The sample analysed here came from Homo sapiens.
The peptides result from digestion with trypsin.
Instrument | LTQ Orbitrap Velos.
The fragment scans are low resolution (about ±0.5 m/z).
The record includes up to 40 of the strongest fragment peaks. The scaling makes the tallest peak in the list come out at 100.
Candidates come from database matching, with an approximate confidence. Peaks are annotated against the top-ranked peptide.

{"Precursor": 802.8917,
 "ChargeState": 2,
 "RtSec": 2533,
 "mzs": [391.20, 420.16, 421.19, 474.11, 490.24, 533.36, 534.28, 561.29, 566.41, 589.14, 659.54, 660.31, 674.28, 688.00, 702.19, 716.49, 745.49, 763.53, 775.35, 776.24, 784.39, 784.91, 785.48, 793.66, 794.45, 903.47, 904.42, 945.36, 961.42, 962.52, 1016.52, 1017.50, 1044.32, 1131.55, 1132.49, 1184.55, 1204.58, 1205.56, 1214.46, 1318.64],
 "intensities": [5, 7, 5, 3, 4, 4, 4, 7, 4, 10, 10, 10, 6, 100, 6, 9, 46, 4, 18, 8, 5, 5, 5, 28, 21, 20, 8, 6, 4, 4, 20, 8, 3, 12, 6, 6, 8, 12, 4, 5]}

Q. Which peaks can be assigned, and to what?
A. 391.20 -> y3, 490.24 -> y4, 561.29 -> y5, 660.31 -> y6, 775.35 -> y7, 903.47 -> y8, 1016.52 -> y9, 1131.55 -> y10, 566.41 -> y10^2, 659.54 -> y11^2, 688.00 -> y12^2, 745.49 -> y13^2, 474.11 -> b4, 589.14 -> b5, 702.19 -> b6, 945.36 -> b8, 1044.32 -> b9, 1214.46 -> b11, 674.28 -> a6, 793.66 -> p-H2O^2, 776.24 -> y7 M+1, 904.42 -> y8 M+1, 1017.50 -> y9 M+1, 1132.49 -> y10 M+1

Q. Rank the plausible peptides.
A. DDGWDIKDVAVLCR - 99%